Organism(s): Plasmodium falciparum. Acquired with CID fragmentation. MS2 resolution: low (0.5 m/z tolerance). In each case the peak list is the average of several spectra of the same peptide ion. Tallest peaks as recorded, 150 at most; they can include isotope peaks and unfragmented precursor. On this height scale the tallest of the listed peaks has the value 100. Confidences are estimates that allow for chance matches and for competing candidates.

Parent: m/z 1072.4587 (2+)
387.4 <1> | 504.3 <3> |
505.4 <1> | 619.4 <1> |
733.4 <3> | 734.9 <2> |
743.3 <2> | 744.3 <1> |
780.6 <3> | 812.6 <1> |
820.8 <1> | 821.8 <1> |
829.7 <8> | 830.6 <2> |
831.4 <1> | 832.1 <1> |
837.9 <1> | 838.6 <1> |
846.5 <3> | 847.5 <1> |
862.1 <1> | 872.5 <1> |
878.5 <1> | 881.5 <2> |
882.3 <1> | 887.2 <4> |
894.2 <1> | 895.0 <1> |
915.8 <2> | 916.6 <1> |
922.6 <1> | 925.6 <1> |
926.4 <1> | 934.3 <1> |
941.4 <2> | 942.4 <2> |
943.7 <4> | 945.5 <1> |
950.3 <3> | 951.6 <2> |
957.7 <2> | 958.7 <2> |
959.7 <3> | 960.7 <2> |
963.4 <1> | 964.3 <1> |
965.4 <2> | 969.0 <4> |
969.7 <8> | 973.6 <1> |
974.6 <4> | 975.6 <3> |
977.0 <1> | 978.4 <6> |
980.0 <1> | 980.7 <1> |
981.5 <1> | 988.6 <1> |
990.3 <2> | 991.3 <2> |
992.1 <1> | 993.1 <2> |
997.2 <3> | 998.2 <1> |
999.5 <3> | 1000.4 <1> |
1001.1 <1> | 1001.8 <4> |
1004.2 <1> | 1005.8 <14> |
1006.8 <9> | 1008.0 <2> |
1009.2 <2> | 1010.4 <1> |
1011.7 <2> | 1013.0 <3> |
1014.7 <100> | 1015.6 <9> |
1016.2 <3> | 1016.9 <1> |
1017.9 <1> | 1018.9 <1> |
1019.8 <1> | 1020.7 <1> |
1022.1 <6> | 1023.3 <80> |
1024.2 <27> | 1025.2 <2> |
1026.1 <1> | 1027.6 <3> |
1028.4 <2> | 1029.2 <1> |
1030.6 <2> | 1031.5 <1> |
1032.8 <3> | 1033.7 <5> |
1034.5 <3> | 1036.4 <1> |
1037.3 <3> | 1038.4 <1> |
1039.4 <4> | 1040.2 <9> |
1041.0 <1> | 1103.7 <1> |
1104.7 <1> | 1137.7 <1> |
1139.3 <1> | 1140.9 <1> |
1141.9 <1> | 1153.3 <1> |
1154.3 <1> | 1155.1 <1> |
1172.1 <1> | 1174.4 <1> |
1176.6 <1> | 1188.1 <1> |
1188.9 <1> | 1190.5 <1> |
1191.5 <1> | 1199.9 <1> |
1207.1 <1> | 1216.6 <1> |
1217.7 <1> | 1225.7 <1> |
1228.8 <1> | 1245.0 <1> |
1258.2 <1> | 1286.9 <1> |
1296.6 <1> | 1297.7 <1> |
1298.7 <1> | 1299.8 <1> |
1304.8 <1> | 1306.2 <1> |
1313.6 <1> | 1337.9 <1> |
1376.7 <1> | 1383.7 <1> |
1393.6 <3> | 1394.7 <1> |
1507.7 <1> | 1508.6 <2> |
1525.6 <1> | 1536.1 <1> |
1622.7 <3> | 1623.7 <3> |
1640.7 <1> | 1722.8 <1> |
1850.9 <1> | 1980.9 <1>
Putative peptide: EEIDNC[+57.0215]S[+79.9663]IEKINDVEEK
Posterior probability: 99%
Modified residues: carbamidomethylation on C6 and phosphorylation on S7; Molecular formula: C84H139N22O39PS; Theoretical neutral mass: 2142.9028 Da; Intensity explained: 24%; Backbone bonds with an ion: 5 of 16
Fragment ions:
504.3  y4+
846.5  y7+
974.6  y8+
829.7  y13++
887.2  y14++
780.6  y13-H3PO4++
743.3  b6-H2O+
1393.6  b11-H2O+
1622.7  b13-H2O+
1023.3  p-H3PO4++
505.4  y4+ isotope
847.5  y7+ isotope
975.6  y8+ isotope
1394.7  b11-H2O+ isotope